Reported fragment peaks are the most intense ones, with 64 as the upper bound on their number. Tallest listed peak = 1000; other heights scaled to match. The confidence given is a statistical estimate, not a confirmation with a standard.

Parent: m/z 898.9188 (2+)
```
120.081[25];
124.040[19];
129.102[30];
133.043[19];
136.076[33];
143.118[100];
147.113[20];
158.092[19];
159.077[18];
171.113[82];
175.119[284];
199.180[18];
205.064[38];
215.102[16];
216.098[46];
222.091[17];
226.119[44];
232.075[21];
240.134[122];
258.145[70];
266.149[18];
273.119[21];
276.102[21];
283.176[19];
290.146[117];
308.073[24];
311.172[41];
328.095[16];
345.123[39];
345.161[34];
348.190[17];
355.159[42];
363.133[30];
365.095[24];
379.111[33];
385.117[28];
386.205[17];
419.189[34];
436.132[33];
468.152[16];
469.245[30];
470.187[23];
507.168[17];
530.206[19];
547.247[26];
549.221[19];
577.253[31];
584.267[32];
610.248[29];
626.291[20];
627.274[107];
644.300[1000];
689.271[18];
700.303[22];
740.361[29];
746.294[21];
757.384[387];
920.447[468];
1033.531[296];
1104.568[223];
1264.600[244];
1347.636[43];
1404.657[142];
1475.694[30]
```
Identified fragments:
imm. C(cam): 133.04
imm. Y: 136.08
a2+: 143.12
y1-NH3+: 158.09
SA internal: 159.08
b2+: 171.11
y1+: 175.12
GM[Oxidation] internal: 205.06
SAG internal: 216.10
PQ internal: 226.12
C[Carbamidomethyl]A internal: 232.08
b3-H2O+: 240.13
b3+: 258.15
y2-NH3+: 273.12
AGM[Oxidation] internal: 276.10
y2+: 290.15
M[Oxidation]C[Carbamidomethyl] internal: 308.07
b4-H2O+: 311.17
C[Carbamidomethyl]AL internal: 345.16
ALY internal: 348.19
PQE internal: 355.16
SAGM[Oxidation] internal: 363.13
GM[Oxidation]C[Carbamidomethyl] internal: 365.10
M[Oxidation]C[Carbamidomethyl]A internal: 379.11
b5+: 386.21
y3+: 419.19
AGM[Oxidation]C[Carbamidomethyl] internal: 436.13
PQED internal: 470.19
y4+: 547.25
y5-H2O+: 626.29
y5-NH3+: 627.27
y5+: 644.30
y6-NH3+: 740.36
b8-H2O+: 746.29
y6+: 757.38
y7+: 920.45
y8+: 1033.53
y9+: 1104.57
y10+: 1264.60
y11-CH4SO+: 1347.64
y12-CH4SO+: 1404.66
y13-CH4SO+: 1475.69
Sequence: GLSAGM[Oxidation]C[Carbamidomethyl]ALYLPQEDR
P(correct): 99%
Elemental formula: C75H121N21O26S2
Precursor error: -0.1 ppm
Cleavages seen: 13 of 15
From protein: Transcription elongation factor SPT5 (LOC118273716, A0A2H1V6P2)
Neutral mass: 1795.823 Da
Order taken from the database: G1-L2, A4-G5

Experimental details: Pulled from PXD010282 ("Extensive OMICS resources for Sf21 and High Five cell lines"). The study's record names Spodoptera frugiperda and Trichoplusia ni. Recorded for this sample: strain: Sf21; material: cells; extract: tryptic peptides, high pH reversed-phase prefractionated; method: MaxQuant Andromeda peak list, HCD FTMS. The sample was digested using trypsin. Processing: isotope clusters collapsed and converted to charge 1; other peaks left as measured.